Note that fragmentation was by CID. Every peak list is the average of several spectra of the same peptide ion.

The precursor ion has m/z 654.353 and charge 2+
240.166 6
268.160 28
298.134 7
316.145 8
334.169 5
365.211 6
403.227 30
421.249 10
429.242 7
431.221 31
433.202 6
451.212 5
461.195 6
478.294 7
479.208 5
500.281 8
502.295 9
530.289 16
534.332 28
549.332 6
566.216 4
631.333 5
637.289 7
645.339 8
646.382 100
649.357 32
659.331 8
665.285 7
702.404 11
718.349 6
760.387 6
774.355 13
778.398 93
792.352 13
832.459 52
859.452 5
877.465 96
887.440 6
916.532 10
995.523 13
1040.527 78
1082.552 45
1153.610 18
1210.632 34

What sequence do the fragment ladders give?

The precursor, m/z 654.353 with charge state 2+, has neutral mass 1306.691 Da.

Reading from the C-terminal end, the y series starts at water plus a proton (19.018):
y 421.249: +402.231 = an unassigned stretch
y 534.332: +113.083 = L/I
y 649.357: +115.025 = D
y 778.398: +129.041 = E
y 877.465: +99.067 = V
y 1040.527: +163.062 = Y
y 1153.610: +113.083 = L/I
y 1210.632: +57.022 = G
The last y ion falls 97.07 short of MH+, which corresponds to P

b series, N-terminal residue first, counted from a proton (1.007):
b 268.160: +267.153 = an unassigned stretch
b 431.221: +163.061 = Y
b 530.289: +99.068 = V
b 659.331: +129.042 = E
b 774.355: +115.024 = D
b 887.440: +113.085 = L/I
Delta mass, final b ion to full peptide (MH+ minus water): 402.25 = an unassigned stretch

These steps get as far as PGLYVEDL[402.231 Da], leaving the gaps open. Each L may be isoleucine.

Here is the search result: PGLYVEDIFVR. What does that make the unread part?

402.231 Da is FVR, whose residues add up to 402.238.
Calculated mass 1306.692 Da; observed 1306.691 Da.

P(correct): 0.99
Identified fragments: 421.249 is y(3), 534.332 is y(4), 649.357 is y(5), 778.398 is y(6), 877.465 is y(7), 1040.527 is y(8), 1153.610 is y(9), 1210.632 is y(10), 268.160 is b(3), 431.221 is b(4), 530.289 is b(5), 659.331 is b(6), 774.355 is b(7), 887.440 is b(8), 760.387 is y(6)-H2O, 859.452 is y(7)-H2O, 240.166 is a(3), 403.227 is a(4), 502.295 is a(5), 631.333 is a(6), 645.339 is prec-H2O++, 334.169 is internal GLY